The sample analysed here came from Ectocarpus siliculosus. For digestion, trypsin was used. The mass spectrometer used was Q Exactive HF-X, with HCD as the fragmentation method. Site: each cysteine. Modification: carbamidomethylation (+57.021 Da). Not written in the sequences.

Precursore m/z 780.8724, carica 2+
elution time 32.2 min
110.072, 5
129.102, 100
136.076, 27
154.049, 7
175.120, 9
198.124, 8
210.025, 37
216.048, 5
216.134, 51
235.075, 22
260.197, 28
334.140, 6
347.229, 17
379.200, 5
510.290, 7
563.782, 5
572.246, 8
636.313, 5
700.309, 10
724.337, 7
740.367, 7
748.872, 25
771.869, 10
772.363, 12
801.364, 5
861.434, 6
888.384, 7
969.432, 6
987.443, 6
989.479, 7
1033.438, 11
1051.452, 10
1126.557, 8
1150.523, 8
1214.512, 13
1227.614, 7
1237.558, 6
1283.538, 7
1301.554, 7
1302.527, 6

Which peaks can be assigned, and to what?
260.197 = y2, 347.229 = y3, 510.290 = y4, 861.434 = y7, 989.479 = y8, 1126.557 = y9, 563.782 = y9(2+), 1227.614 = y10, 235.075 = b2, 334.140 = b3, 572.246 = b5, 700.309 = b6, 801.364 = b7, 888.384 = b8, 1051.452 = b9, 1214.512 = b10, 1301.554 = b11, 636.313 = b6-64, 1033.438 = b9-18, 1150.523 = b10-64, 1283.538 = b11-18, 748.872 = precursor-64(2+), 771.869 = precursor-18(2+), 772.363 = precursor-17(2+), 198.124 = internal SK-18, 216.134 = internal SK, 379.200 = internal YSK, 110.072 = Imm-H, 136.076 = Imm-Y

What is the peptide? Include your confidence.
SM[Oxidation]VTHQTSYYSKL [very high, 99%]